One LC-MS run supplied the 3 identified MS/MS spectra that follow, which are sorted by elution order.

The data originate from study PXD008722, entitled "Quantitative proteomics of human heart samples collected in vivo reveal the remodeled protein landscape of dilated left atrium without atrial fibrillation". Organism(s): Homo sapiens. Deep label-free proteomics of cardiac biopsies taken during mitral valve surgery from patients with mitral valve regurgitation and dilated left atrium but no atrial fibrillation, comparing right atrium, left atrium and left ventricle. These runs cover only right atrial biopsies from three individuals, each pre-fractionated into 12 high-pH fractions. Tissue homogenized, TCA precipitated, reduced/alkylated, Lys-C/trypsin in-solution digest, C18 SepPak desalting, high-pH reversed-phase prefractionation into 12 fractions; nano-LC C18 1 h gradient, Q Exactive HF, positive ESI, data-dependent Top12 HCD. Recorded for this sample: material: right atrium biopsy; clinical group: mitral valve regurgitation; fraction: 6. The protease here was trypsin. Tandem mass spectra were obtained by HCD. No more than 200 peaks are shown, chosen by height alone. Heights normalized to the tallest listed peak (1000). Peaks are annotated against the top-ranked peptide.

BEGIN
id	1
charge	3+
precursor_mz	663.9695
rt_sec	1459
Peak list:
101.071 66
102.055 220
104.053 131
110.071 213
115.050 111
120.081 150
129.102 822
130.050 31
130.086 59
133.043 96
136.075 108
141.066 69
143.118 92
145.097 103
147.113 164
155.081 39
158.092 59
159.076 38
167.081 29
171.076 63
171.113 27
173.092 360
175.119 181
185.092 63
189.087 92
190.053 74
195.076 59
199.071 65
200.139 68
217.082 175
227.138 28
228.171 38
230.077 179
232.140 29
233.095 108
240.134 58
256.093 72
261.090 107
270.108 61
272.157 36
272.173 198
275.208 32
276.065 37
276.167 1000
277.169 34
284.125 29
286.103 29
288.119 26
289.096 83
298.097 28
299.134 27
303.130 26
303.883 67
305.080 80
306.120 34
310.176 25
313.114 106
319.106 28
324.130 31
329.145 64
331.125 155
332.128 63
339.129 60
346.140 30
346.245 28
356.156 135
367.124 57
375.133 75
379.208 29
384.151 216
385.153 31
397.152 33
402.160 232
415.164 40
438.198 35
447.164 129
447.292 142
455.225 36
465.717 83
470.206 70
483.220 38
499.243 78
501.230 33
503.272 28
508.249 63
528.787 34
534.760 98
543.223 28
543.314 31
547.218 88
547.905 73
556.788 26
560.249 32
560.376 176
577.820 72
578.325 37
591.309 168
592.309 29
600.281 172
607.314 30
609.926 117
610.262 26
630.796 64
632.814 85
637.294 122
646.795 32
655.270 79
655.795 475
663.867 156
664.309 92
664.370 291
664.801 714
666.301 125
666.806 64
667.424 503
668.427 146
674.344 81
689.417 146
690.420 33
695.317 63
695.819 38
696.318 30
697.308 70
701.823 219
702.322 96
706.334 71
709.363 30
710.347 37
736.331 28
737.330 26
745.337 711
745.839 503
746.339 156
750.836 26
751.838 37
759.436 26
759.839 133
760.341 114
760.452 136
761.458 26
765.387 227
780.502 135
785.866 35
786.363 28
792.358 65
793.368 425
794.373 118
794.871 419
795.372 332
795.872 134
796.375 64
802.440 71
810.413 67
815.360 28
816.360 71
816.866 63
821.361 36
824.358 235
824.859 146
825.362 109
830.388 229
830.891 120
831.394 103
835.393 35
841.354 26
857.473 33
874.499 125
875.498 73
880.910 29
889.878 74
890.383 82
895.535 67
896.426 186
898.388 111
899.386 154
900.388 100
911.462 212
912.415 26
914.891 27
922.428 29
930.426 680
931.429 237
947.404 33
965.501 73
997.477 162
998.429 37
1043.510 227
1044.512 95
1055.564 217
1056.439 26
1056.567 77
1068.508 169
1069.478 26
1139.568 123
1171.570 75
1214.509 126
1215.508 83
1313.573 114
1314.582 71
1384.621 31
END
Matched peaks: y1 +R = 175.119, y2 +T = 276.167, y5 +SLD = 591.309, y6 +D = 706.334, y7 +S = 793.368, y8 +H = 930.426, y8 2+ = 465.717, y9 +I = 1043.510, y10 +Q = 1171.570, y11 2+ +C(+57.02) = 666.301, y12 2+ +A = 701.823, y13 2+ +S = 745.337, y14 2+ +V = 794.871, y15 2+ +A = 830.388, y16 2+ +T = 880.910, b2 +GG = 115.050, b3 +D = 230.077, b4 +T = 331.125, b5 +A = 402.160, b6 +V = 501.230, y1-NH3 = 158.092, y8-H2O = 912.415, y12-H2O = 1384.621, y13-H2O 2+ = 736.331, y14-H2O 2+ = 785.866, b4-H2O = 313.114, b5-H2O = 384.151, b6-H2O = 483.220, b18-H2O 2+ = 899.386, a4 = 303.130, int(DTA-H2O) = 270.108, int(DTA) = 288.119, int(SAC(+57.02)) = 319.106, int(QIH) = 379.208, int(SAC(+57.02)Q) = 447.164, imm. Q = 101.071, imm. H = 110.071, imm. C(cam) = 133.043, y2 isotope = 277.169, b4 isotope = 332.128, b5-H2O isotope = 385.153, y5 isotope = 592.309, y11 2+ isotope = 666.806, y12 2+ isotope = 702.322, y13 2+ isotope = 745.839, y13 2+ 2nd isotope = 746.339, y14-H2O 2+ isotope = 786.363, y7 isotope = 794.373, y14 2+ isotope = 795.372, y14 2+ 2nd isotope = 795.872, y14 2+ 3rd isotope = 796.375, y15 2+ isotope = 830.891, y15 2+ 2nd isotope = 831.394, y8 isotope = 931.429, y9 isotope = 1044.512
Match: GGDTAVSAC(+57.02)QIHSDSLDTR (confidence 99%)
Mass error: +0.4 ppm
Explained intensity: 39%
Bond coverage: 15 of 18
Protein: A-kinase anchor protein SPHKAP (SPHKAP, Q2M3C7)
Taxon: Homo sapiens

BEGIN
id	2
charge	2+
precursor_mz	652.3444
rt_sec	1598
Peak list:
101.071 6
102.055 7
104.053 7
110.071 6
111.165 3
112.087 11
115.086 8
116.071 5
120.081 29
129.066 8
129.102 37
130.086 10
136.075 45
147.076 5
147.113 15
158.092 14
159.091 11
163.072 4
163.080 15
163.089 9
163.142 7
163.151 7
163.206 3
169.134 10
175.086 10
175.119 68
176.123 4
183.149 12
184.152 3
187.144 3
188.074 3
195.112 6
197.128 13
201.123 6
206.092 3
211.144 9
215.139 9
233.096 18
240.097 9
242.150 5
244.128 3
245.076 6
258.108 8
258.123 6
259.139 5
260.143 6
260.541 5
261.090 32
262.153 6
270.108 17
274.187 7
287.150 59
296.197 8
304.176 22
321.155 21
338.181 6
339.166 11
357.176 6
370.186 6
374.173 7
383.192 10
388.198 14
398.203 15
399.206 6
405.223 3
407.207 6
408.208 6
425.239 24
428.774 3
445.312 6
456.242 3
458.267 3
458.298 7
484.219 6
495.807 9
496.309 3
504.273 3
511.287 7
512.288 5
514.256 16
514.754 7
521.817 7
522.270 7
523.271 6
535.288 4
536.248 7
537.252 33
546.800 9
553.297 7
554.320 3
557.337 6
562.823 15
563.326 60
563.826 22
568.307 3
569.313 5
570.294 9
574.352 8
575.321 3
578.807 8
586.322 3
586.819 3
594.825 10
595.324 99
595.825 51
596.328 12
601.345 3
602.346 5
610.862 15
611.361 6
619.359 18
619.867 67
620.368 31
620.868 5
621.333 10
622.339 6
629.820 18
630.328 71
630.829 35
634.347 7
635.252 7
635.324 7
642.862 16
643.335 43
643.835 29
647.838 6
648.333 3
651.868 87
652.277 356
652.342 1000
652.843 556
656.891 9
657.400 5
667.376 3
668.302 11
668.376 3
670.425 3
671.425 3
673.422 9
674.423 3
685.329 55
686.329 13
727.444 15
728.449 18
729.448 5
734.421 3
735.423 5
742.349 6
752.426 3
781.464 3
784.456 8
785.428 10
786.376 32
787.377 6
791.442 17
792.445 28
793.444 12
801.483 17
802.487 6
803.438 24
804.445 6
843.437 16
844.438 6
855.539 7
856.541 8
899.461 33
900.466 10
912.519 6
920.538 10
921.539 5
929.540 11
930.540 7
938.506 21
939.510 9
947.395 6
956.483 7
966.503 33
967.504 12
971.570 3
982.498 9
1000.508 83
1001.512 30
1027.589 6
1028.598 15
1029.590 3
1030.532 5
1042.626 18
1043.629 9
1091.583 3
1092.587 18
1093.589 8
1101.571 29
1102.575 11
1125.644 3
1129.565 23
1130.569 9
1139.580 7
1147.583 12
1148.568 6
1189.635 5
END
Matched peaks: y1 +R = 175.119, y2 +Y = 338.181, y5 +PSY = 685.329, y6 +T = 786.376, y7 +L = 899.461, y8 +T = 1000.508, y9 2+ +R = 578.807, b2 +FR = 304.176, b3 +T = 405.223, b5 +LT = 619.359, b7 +PS = 803.438, b8 +Y = 966.503, b9 +Y = 1129.565, y1-NH3 = 158.092, y2-NH3 = 321.155, y3-NH3 = 484.219, y5-NH3 = 668.302, y8-H2O = 982.498, y9-NH3 = 1139.580, y9-NH3 2+ = 570.294, b2-NH3 = 287.150, b3-NH3 = 388.198, b5-H2O = 601.345, b7-H2O = 785.428, a8 = 938.506, a9 = 1101.571, p-H2O 2+ = 643.335, p 2+ = 652.342, imm. R-NH3 = 112.087, imm. F = 120.081, imm. Y = 136.075, y1 isotope = 176.123, p-H2O 2+ isotope = 643.835, p 2+ isotope = 652.843, y5 isotope = 686.329, y6 isotope = 787.377, b7 isotope = 804.445, y7 isotope = 900.466, a8 isotope = 939.510, b8 isotope = 967.504, y8 isotope = 1001.512, a9 isotope = 1102.575, b9 isotope = 1130.569
Match: FRTLTPSYYR (confidence 99%)
Mass error: +1.7 ppm
Explained intensity: 54%
Bond coverage: 8 of 9
Protein: Ras-related protein Rab-18 (RAB18, Q9NP72)
Taxon: Homo sapiens

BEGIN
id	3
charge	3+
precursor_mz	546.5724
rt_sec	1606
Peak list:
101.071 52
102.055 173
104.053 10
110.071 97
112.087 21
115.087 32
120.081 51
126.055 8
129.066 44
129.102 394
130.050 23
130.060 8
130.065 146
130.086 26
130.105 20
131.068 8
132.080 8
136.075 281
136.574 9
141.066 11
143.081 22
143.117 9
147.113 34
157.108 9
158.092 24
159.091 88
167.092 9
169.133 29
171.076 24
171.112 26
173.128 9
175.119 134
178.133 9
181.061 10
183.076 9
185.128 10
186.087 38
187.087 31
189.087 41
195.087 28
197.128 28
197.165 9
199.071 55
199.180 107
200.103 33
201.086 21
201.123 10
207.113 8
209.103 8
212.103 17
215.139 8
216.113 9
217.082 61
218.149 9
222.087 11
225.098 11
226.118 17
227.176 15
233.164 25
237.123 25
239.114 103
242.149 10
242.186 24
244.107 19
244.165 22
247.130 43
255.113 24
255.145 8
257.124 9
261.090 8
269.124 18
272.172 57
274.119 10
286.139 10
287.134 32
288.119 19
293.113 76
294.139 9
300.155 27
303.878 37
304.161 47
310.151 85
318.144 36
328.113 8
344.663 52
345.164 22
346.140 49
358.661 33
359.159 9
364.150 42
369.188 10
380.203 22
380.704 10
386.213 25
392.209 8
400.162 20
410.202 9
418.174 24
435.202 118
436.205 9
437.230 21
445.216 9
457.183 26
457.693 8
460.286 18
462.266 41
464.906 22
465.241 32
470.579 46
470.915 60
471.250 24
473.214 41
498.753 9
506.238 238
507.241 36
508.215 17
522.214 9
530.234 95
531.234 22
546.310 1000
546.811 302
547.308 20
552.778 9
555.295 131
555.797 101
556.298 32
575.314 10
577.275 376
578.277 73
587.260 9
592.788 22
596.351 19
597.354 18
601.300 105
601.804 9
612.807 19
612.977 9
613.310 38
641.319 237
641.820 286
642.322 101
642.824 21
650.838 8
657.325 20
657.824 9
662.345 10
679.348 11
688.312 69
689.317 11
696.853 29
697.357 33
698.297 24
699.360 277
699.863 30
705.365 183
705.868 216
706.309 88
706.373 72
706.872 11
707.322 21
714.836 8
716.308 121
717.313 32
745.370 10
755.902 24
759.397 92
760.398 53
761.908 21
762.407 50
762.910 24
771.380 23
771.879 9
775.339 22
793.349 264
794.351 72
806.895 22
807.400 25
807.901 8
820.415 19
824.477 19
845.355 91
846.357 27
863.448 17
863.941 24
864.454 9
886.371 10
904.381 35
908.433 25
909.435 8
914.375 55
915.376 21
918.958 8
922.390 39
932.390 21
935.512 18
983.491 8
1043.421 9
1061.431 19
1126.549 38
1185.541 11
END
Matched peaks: y1 +R = 175.119, y2 +E = 304.161, y3 +M = 435.202, y4 +A = 506.238, y5 +A = 577.275, y7 +SE = 793.349, y8 +E = 922.390, b2 +TH = 239.114, b3 +A = 310.151, b4 +Y = 473.214, b5 +G = 530.234, b6 +W = 716.308, b6 2+ = 358.661, b7 +E = 845.355, b8 +S = 932.390, b9 +E = 1061.431, y1-H2O = 157.108, y1-NH3 = 158.092, y2-NH3 = 287.134, y3-NH3 = 418.174, y6-H2O = 688.312, y7-H2O = 775.339, y8-H2O = 904.381, b6-H2O = 698.297, b8-H2O = 914.375, b8-H2O 2+ = 457.693, b9-H2O = 1043.421, b9-H2O 2+ = 522.214, a4 = 445.216, int(AAM) = 274.119, int(SEA) = 288.119, imm. E = 102.055, imm. M = 104.053, imm. H = 110.071, imm. R-NH3 = 112.087, imm. Y = 136.075, imm. W = 159.091, y3 isotope = 436.205, y4 isotope = 507.241, b5 isotope = 531.234, y5 isotope = 578.277, y6-H2O isotope = 689.317, b6 isotope = 717.313, y7 isotope = 794.351, b7 isotope = 846.357, b8-H2O isotope = 915.376
Match: THAYGWESEAAMER (confidence 99%)
Mass error: +0.8 ppm
Explained intensity: 32%
Bond coverage: 12 of 13
Protein: Cysteine desulfurase (NFS1, Q9Y697)
Taxon: Homo sapiens